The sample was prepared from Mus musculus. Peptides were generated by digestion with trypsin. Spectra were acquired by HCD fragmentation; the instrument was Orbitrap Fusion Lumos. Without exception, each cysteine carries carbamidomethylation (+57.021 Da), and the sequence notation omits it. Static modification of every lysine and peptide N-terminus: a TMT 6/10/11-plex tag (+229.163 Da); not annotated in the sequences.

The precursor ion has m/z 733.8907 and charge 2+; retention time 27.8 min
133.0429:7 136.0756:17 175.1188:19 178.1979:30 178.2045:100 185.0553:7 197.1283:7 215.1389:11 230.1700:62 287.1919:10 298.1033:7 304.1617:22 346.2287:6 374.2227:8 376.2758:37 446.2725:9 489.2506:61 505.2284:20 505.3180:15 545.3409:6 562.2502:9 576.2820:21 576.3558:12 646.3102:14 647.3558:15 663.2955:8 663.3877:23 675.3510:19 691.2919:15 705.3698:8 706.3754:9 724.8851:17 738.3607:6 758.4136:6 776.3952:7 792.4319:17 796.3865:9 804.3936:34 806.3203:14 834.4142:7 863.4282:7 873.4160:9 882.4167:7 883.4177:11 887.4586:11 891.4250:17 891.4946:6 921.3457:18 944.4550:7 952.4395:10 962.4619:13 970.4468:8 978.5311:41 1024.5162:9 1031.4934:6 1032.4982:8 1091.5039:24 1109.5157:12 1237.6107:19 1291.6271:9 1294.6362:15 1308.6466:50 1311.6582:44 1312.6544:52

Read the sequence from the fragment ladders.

Precursor neutral mass is 1465.767 Da (m/z 733.8907, charge state 2+).

y series, read from the C-terminus, starting from water plus a proton (19.018):
y1 376.2758: +357.2580 = K(+229.16)
y2 505.3180: +129.0422 = E
y3 576.3558: +71.0378 = A
y4 663.3877: +87.0319 = S
y5 792.4319: +129.0442 = E
y6 891.4946: +99.0627 = V
y7 978.5311: +87.0365 = S
Last y ion to whole peptide (MH+): 488.24 = a mass that would fit C(+57.02) + V, or M + Q, after taking off the terminal +229.16

b series, reading in from the N-terminus, initial value a proton (1.007):
b1 287.1919: +286.1846 = G with the terminal +229.16
b2 374.2227: +87.0308 = S
b3 489.2506: +115.0279 = D
b4 576.2820: +87.0314 = S
b5 675.3510: +99.0690 = V
b6 804.3936: +129.0426 = E
b7 891.4250: +87.0314 = S
b8 962.4619: +71.0369 = A
b9 1091.5039: +129.0420 = E
Difference between MH+ less water and the last b ion: 357.26 = K(+229.16)

Matched peptide: GSDSVESAEK. Calculated mass: 1465.767 Da.

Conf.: near certain
Fragment ions:
whole tag 230.1700
b3+ 489.2506
y7+ 978.5311
y1+ 376.2758
b6+ 804.3936
b9+ 1091.5039
y4+ 663.3877
b4+ 576.2820
b5+ 675.3510
y5+ 792.4319
b7+ 891.4250
prec-H2O++ 724.8851
y2+ 505.3180
a5+ 647.3558
b8+ 962.4619
y3+ 576.3558
b1+ 287.1919
b7-H2O+ 873.4160
b2+ 374.2227
b8-H2O+ 944.4550
a7+ 863.4282
a6+ 776.3952
a2+ 346.2287
y6+ 891.4946